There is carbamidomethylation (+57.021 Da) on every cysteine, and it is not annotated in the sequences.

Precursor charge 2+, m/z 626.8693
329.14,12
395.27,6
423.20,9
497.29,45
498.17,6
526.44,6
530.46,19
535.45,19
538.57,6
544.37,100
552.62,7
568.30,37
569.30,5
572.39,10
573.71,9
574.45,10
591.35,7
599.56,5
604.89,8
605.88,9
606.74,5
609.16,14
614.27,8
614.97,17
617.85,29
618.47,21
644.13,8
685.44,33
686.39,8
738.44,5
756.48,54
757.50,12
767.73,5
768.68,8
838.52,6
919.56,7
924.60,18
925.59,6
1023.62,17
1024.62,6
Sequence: TKTKILAPAYF
Conf.: 99%
Precursor mass error: +1.1 ppm
Intensity explained: 65%
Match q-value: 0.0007
Protein match: Acid ceramidase (ASAH1, Q13510)
Location: 271-281
Species: Homo sapiens
Identified fragments: 329.14 -> y2 | 497.29 -> y4 | 568.30 -> y5 | 1023.62 -> y9 | 572.39 -> b5 | 685.44 -> b6 | 756.48 -> b7 | 924.60 -> b9 | 738.44 -> b7-H2O | 544.37 -> b10++ or a5 | 617.85 -> precursor-H2O++ | 498.17 -> y4 isotope | 569.30 -> y5 isotope | 686.39 -> b6 isotope | 757.50 -> b7 isotope | 925.59 -> b9 isotope | 1024.62 -> y9 isotope

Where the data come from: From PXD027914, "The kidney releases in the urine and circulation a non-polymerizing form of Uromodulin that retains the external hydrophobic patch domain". Organism of origin: Homo sapiens. Conditions of this sample: method: Orbitrap Fusion Lumos, chymotrypsin digest, CID. Enzymatic digestion was performed using chymotrypsin. Fragmented by CID. The fragment scans are low resolution (about ±0.5 m/z).